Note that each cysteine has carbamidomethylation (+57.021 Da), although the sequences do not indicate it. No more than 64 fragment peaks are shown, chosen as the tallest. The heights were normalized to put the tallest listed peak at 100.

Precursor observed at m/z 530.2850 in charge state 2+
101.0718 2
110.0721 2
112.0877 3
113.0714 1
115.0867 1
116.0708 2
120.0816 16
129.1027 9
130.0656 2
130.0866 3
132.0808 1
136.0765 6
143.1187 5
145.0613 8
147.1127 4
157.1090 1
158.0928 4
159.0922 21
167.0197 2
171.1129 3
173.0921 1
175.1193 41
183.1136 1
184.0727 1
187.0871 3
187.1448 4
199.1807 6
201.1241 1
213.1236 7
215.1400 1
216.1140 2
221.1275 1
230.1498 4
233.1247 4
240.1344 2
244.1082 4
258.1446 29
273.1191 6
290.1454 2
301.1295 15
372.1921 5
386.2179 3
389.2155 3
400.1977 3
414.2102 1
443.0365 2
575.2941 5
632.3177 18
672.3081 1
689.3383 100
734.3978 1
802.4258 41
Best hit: SGLLGGWVDR
Confidence: confident, 99%
PTMs: none | Formula: C47H74N14O14 | Monoisotopic mass: 1058.5509 Da | Matched intensity: 78% | Cleavages seen: 8 of 9 | Neutral mass: 1058.555 Da
Fragment annotation: 112.0877 = Imm-R-NH3, 143.1187 = int(GL-CO), 145.0613 = b2, 157.1090 = y1-H2O, 158.0928 = y1-NH3, 159.0922 = Imm-W, 171.1129 = int(GL), 175.1193 = y1, 216.1140 = int(GW-CO), 230.1498 = a3, 240.1344 = b3-H2O, 244.1082 = int(GW), 258.1446 = b3, 273.1191 = y2-NH3, 290.1454 = y2, 301.1295 = int(GGW), 372.1921 = y3-NH3, 389.2155 = y3, 400.1977 = int(GGWV), 575.2941 = y4, 632.3177 = y5, 672.3081 = y6-NH3, 689.3383 = y6, 802.4258 = y7

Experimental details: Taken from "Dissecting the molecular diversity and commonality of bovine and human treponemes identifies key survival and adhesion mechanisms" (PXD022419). Sample details: material: cell pellet. The digest was prepared with trypsin. Instrument: Q Exactive.